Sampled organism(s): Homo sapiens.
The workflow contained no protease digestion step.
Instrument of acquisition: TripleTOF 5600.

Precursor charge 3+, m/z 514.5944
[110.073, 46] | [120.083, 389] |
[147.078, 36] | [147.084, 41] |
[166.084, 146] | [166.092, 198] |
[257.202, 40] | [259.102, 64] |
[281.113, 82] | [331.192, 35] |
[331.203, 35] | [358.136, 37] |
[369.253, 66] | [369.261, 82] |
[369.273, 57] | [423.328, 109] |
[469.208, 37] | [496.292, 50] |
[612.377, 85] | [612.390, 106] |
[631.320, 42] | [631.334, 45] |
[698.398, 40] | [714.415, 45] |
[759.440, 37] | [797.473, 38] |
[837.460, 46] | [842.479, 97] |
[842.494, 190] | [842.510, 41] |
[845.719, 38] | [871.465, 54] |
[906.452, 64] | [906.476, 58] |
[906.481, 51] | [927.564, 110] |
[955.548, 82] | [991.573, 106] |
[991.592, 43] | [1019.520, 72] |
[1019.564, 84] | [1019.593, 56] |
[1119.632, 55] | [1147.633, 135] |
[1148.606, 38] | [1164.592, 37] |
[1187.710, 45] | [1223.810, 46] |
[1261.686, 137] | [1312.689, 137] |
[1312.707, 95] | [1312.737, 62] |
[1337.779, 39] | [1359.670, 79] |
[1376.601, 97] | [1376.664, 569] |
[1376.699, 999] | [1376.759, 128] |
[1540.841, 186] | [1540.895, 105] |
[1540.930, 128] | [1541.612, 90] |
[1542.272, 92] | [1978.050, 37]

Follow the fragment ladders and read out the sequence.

The precursor ion (m/z 514.5944, charge 3+) has a neutral mass of 1540.761 Da.

b series from the N-terminal end, starting value H+ (1.007):
b? 369.261: +368.254 = a gap that this step does not resolve
b? 612.377: +243.116 = possibly D + K, or G + W, or R + S
b? 759.440: +147.063 = F
b? 906.481: +147.041 = M(+15.99)
b? 1019.564: +113.083 = L/I
b? 1147.633: +128.069 = Q
b? 1261.686: +114.053 = maybe N, or G + G
b? 1376.699: +115.013 = D
Final b -> MH+ less water: 147.06 = F

The steps fix <368.254><243.116>FM(+15.99)LQ<114.053>DF, where a mass stands for residues that they leave open. Mass does not tell L from I, so L stands for either.

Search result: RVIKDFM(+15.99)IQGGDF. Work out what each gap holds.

368.254 = RVI (calculated 368.254)
243.116 = KD (calculated 243.122)
114.053 = GG (calculated 114.043)
Its calculated mass is 1540.771 Da, and the precursor gives 1540.761.

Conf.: 0.99
Marked peaks: 120.08 is immonium F, 166.08 is y1, 281.11 is y2, 358.14 is int QGGD, 369.26 is b3, 612.38 is b5, 631.33 is b11 2+, 759.44 is b6, 842.48 is b7-CH4SO, 906.48 is b7, 991.57 is a8, 1019.56 is b8, 1119.63 is a9, 1147.63 is b9, 1261.69 is b11, 1312.69 is b12-CH4SO, 1359.67 is b12-NH3, 1376.70 is b12